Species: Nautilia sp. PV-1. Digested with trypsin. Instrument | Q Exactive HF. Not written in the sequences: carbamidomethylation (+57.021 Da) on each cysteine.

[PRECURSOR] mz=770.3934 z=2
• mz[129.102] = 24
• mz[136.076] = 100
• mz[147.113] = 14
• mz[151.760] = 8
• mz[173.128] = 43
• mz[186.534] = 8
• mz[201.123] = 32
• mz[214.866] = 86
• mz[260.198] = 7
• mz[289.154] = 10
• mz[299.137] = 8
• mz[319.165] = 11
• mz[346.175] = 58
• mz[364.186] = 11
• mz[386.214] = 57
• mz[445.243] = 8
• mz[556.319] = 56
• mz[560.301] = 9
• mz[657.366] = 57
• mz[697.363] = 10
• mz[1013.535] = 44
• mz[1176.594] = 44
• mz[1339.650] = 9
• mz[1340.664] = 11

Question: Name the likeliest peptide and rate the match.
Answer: SLYYNELTGLPNR, very strong

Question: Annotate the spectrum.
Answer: 136.076 is immonium Y; 173.128 is a2; 201.123 is b2; 346.175 is b3-H2O; 364.186 is b3; 386.214 is y3; 556.319 is y5; 657.366 is y6; 1013.535 is y9; 1176.594 is y10; 1339.650 is y11; 1340.664 is y11 M+1

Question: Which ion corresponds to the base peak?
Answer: m/z 136.076 is immonium Y: the immonium ion of tyrosine.

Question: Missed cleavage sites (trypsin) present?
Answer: Zero missed sites.